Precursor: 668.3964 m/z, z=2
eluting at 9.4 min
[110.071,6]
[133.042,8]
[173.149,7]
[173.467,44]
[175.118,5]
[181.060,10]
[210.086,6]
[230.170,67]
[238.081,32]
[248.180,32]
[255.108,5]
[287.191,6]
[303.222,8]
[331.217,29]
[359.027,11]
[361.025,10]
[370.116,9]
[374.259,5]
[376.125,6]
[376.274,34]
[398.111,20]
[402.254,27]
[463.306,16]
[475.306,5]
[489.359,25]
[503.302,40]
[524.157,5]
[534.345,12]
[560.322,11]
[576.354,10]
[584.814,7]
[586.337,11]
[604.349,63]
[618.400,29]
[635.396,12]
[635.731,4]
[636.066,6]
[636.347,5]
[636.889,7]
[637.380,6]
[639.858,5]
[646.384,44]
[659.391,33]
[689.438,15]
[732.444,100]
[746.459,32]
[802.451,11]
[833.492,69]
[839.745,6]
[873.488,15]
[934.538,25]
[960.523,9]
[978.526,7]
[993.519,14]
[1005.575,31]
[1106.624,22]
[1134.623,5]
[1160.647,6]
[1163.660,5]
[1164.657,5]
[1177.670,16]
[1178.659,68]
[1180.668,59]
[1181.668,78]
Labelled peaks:
376.274 → y1 +K[TMT6plex]
463.306 → y2 +S
534.345 → y3 +A
635.396 → y4 +T
732.444 → y5 +P
833.492 → y6 +T
934.538 → y7 +T
1005.575 → y8 +A
331.217 → b1 +[TMT6plex]-T
402.254 → b2 +A
503.302 → b3 +T
604.349 → b4 +T
802.451 → b6 +PT
873.488 → b7 +A
960.523 → b8 +S
586.337 → b4-H2O
303.222 → a1
374.259 → a2
475.306 → a3
576.354 → a4
659.391 → p-H2O 2+
230.170 → intact tag
Possible identities: {"[TMT6plex]-TATTPTASK[TMT6plex]": "99%"}
Theoretical neutral mass: 1334.7811 Da
Precursor error: -2.2 ppm
Intensity explained: 47%
Bond coverage: 8 of 8
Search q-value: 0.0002
Source protein: chitin synthase (CTHT_0030070, G0S3N9)
Residues: 148-156
Organism: Chaetomium thermophilum
Order not shown by the fragments: none

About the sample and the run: The sample under study is from Thermochaetoides thermophila. For digestion, trypsin was used. Instrument: Q Exactive Plus, HCD.